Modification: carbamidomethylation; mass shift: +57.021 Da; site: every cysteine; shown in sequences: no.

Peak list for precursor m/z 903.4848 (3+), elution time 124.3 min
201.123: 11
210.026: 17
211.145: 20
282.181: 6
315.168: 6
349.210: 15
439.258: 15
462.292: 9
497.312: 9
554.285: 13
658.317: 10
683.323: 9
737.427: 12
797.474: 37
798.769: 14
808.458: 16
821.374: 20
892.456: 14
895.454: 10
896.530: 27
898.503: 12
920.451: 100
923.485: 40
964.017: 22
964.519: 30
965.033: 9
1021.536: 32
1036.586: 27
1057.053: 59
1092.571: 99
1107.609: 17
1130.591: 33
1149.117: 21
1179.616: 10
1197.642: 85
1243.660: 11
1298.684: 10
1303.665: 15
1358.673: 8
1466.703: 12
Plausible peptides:
* LSNPIAADMSDMRPSLLPGLIAAAQR (90%)
Modifications: none
Calculated monoisotopic mass: 2707.4149 Da
Explained intensity: 50%
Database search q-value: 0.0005
Observed mass: 2707.433 Da
Order not fixed by the main ion series: L1-S2, S10-D11, M12-L17, P18-R26
Marked peaks: y9 at 896.530 | y15++ at 797.474 | y17++ at 898.503 | y18++ at 964.017 | y19++ at 1021.536 | y20++ at 1057.053 | y21++ at 1092.571 | y22++ at 1149.117 | y23++ at 1197.642 | b2 at 201.123 | b3 at 315.168 | int(PI) at 211.145 | int(PIA) at 282.181 | y18++ 13C at 964.519
Further peaks fit a co-eluting peptide: DTGRVEYVPILDDEALDAFQLTTK [z=3] - y3 at 349.210 | y4 at 462.292 | b6 at 658.317 | y6 at 737.427 | y7 at 808.458 | b8 at 920.451 | y8 at 923.485 | y10 at 1107.609 | b10 at 1130.591 | y13 at 1466.703

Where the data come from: The peptides come from proteins digested with trypsin. Data acquired on Q Exactive.